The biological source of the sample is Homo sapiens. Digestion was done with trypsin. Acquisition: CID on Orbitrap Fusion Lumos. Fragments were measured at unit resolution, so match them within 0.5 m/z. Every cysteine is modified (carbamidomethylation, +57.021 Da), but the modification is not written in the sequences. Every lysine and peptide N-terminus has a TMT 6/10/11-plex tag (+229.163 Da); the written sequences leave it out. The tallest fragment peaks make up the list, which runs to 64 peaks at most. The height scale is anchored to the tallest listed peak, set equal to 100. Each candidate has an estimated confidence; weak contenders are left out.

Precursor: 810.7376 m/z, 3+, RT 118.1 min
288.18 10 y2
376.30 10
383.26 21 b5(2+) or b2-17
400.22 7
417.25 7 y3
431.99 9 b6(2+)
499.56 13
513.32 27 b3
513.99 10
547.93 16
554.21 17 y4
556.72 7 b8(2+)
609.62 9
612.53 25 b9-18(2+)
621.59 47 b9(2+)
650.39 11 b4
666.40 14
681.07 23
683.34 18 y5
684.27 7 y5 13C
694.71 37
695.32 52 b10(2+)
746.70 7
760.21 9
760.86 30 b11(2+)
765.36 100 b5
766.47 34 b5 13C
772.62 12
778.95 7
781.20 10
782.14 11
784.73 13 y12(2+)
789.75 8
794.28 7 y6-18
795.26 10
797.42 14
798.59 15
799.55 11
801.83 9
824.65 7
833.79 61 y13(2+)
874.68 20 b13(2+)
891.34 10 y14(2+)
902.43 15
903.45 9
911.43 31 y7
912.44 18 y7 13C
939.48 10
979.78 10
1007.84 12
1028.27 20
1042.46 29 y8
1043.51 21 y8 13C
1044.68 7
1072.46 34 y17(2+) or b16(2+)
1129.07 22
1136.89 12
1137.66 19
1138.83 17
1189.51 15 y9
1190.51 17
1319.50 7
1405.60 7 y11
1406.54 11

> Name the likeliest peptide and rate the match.
GIIHDPYSEFMVEEHELR (prob. 0.99)

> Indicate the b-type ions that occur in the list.
b3, b4, b5, b6, b8, b9, b10, b11 and b13.

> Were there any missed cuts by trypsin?
No missed sites.

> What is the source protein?
Gamma-tubulin complex component 2 (TUBGCP2, Q9BSJ2), residues 398 to 415.